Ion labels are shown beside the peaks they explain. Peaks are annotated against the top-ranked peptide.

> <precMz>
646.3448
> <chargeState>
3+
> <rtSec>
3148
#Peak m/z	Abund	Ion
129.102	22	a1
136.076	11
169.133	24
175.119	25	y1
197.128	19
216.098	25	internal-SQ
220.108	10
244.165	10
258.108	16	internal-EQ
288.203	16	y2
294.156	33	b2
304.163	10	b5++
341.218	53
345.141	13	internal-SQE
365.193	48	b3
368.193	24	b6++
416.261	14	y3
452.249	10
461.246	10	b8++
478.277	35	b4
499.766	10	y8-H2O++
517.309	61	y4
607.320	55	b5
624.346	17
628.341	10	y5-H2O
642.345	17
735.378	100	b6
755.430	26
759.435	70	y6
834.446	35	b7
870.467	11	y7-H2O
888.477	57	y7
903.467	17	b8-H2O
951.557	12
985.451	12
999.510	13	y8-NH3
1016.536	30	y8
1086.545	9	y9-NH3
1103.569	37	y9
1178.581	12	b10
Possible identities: {"[Carbamidomethyl]-VHALEQVSQELETQLR": "65%", "VH[Carbamidomethyl]ALEQVSQELETQLR": "10%", "none of these": "25%"}
Same sequence; the site is what is uncertain.
Observed mass: 1936.013 Da

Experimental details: Organism(s): Homo sapiens. Lens regions homogenized and split into water-soluble, urea-soluble and urea-insoluble fractions; reduced, alkylated, trypsin-digested, STAGE-tip cleaned; nanoLC C18 90-min gradient, Q Exactive Plus, data-dependent HCD MS/MS. Proteins were cut into peptides with trypsin. Fragmented by HCD.